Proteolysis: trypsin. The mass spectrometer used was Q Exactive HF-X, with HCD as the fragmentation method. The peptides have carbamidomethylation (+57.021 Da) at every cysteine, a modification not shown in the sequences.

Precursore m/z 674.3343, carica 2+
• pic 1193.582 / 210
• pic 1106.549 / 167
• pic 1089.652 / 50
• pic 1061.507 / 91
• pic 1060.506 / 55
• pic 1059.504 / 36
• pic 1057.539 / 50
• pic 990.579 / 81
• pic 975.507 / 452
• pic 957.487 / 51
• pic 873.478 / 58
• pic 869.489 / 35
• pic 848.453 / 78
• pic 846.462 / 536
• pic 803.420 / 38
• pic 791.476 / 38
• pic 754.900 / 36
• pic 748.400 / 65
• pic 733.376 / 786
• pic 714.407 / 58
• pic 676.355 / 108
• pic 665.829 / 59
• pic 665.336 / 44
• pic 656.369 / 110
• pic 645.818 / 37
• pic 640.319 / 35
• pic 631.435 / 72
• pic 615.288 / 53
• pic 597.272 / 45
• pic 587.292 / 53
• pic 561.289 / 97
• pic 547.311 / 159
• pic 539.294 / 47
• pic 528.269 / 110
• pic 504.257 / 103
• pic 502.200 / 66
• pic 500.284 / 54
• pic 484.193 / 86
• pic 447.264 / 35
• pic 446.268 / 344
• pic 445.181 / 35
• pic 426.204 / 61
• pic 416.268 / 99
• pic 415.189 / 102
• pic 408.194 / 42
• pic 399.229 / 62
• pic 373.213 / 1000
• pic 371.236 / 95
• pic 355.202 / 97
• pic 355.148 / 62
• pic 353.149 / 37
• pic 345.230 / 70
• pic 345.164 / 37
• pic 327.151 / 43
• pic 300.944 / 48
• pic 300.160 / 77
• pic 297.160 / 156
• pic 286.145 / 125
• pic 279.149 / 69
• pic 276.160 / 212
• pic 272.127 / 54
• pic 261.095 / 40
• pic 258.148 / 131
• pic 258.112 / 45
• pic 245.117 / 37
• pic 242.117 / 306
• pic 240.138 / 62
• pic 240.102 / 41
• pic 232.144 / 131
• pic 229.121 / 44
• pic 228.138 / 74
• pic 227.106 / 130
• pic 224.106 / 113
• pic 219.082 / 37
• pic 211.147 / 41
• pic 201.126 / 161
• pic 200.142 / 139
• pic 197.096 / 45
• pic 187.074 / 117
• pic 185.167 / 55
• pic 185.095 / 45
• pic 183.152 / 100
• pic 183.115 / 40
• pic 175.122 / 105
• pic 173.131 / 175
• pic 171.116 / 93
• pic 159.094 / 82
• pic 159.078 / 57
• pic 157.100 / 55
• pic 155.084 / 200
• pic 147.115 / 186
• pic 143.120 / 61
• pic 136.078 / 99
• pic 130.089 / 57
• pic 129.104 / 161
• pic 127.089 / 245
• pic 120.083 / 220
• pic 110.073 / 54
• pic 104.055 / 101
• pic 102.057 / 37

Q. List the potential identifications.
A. GPSMELGEMALGR
Match confidence: 99%
Runners-up: n/a

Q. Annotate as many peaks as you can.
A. imm E at 102.057, imm M at 104.055, a2 at 127.089, b2 at 155.084, y1 at 175.122, b3-18 at 224.106, y2 at 232.144, b3 at 242.117, int ELG at 300.160, y3 at 345.230, b4-18 at 355.148, y4 at 416.268, int PSME at 445.181, b5-18 at 484.193, b5 at 502.200, y5 at 547.311, a6 at 587.292, b6 at 615.288, y12^2 at 645.818, y6 at 676.355, y7 at 733.376, y8 at 846.462, y9 at 975.507, y10 at 1106.549, y11 at 1193.582

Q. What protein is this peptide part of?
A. DNA-directed RNA polymerase subunit beta (rpoB, A0A1D2JV75, Brochothrix thermosphacta), residues 743 to 755.

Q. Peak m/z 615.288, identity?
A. m/z 615.288 corresponds to b6, i.e. the first 6 residues (GPSMEL), charge 1+.

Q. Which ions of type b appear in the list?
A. b2, b3, b5 and b6.